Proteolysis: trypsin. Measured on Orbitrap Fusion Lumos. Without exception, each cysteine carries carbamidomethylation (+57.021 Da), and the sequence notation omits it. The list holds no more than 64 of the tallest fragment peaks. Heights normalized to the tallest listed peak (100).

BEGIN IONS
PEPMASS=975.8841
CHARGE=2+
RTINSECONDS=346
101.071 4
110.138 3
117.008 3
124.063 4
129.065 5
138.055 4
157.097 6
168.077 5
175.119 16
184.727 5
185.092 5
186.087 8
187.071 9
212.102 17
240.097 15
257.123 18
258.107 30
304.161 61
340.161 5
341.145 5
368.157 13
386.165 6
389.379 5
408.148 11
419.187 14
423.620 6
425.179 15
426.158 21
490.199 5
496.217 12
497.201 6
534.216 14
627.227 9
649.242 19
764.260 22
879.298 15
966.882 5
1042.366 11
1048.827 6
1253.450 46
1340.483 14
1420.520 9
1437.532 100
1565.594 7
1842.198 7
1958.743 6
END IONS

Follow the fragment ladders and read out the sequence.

Converting the precursor at m/z 975.8841 (2+) to neutral mass gives 1949.754 Da.

Series: y; read from: C-terminus; start: water plus a proton (19.018):
y1 175.119: +156.101 = R
y2 304.161: +129.042 = E
y3 419.187: +115.026 = D
y4 534.216: +115.029 = D
y5 649.242: +115.026 = D
y6 764.260: +115.018 = D
y7 879.298: +115.038 = D
y8 1042.366: +163.068 = Y
y10 1253.450: +211.084 = a gap, perhaps N + P
y11 1340.483: +87.033 = S
y12 1437.532: +97.049 = P
y(n) 1565.594: +128.062 = a gap, perhaps Q, or A + G
The last y ion falls 385.17 short of MH+, which corresponds to an unread stretch

b series from the N-terminal end, starting value H+ (1.007):
b2 186.087: +185.080 = a gap, perhaps A + N, or G + Q
b3 257.123: +71.036 = A
b4 386.165: +129.042 = E

Sequence with mass gaps: <185.080>AE<128.062>PS<211.084>YDDDDDER.

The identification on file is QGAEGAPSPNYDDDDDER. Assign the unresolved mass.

QG weighs 185.080, for the gap of 185.080.
GA weighs 128.059, for the gap of 128.062.
PN weighs 211.096, for the gap of 211.084.
Peptide mass: 1949.751 Da (calculated).

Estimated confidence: 0.99
Annotation:
a1: 101.071
int. GA: 129.065
int. PS-CO: 157.097
b2-H2O: 168.077
y1: 175.119
int. PS: 185.092
b2: 186.087
int. EG: 187.071
int. PN: 212.102
b3-NH3: 240.097
b3: 257.123
int. GAE: 258.107
y2: 304.161
b4-H2O: 368.157
b4: 386.165
y3: 419.187
b5-H2O: 425.179
b5-NH3: 426.158
b6-H2O: 496.217
b6-NH3: 497.201
y4: 534.216
y10^2: 627.227
y5: 649.242
y6: 764.260
y7: 879.298
p-H2O^2: 966.882
y8: 1042.366
y10: 1253.450
y11: 1340.483
y12-NH3: 1420.520
y12: 1437.532
y14: 1565.594